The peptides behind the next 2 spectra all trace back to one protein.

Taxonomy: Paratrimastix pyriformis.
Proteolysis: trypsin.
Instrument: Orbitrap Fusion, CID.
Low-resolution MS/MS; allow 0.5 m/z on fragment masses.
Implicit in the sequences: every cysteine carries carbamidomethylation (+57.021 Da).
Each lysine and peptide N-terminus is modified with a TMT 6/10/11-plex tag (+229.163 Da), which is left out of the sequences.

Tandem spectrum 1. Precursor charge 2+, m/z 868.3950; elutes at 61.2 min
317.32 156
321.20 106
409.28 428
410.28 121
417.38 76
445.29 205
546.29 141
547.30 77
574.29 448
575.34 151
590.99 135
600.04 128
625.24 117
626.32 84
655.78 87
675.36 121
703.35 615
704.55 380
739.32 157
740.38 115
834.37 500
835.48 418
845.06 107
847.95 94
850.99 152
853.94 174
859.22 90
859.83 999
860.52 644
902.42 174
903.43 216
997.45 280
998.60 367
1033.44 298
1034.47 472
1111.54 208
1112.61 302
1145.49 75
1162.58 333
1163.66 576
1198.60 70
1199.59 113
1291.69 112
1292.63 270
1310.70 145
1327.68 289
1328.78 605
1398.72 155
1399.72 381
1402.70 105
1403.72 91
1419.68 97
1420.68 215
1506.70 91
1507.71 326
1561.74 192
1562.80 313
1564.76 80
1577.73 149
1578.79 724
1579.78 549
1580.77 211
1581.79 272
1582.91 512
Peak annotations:
409.28: y3
625.24: y5
739.32: y6
902.42: y7
1033.44: y8
1162.58: y9
1419.68: y11
317.32: b1
445.29: b2
574.29: b3
703.35: b4
834.37: b5
997.45: b6
1111.54: b7
1198.60: b8
1327.68: b9
1398.72: b10
1561.74: b11
321.20: y2-NH3
1145.49: y9-NH3
417.38: a2
546.29: a3
675.36: a4
859.83: precursor-H2O++
410.28: y3 isotope
575.34: b3 isotope
Sequence: SQEEMYNSEAYR 99%

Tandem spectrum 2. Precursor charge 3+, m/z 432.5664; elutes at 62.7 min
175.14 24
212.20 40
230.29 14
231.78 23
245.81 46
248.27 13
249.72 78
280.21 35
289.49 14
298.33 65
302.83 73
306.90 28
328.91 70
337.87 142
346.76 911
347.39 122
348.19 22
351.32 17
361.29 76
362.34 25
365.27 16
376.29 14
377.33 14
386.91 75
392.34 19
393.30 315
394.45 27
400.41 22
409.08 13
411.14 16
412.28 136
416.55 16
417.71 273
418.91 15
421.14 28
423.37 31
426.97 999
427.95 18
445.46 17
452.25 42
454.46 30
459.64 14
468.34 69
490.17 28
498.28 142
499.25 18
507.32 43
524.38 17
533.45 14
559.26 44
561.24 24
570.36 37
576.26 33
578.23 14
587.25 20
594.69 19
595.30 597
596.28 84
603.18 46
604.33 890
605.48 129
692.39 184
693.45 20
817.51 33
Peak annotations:
175.14: y1
361.29: y2
498.28: y3
249.72: y3++
595.30: y4
298.33: y4++
692.39: y5
346.76: y5++
452.25: y7++
393.30: b1
604.33: b3
468.34: b6++
561.24: b7++
337.87: y5-H2O++
576.26: a3
426.97: precursor-H2O+++
362.34: y2 isotope
394.45: b1 isotope
499.25: y3 isotope
596.28: y4 isotope
605.48: b3 isotope
693.45: y5 isotope
Sequence: YPNPPHWR 99%

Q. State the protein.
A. 4-alpha-glucanotransferase (PAPYR_1866, A0ABQ8UTR8).

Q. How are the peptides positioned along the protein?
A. YPNPPHWR (322-329), SQEEMYNSEAYR (901-912).

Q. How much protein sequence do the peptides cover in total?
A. 2% coverage, from 20 of 1027 residues.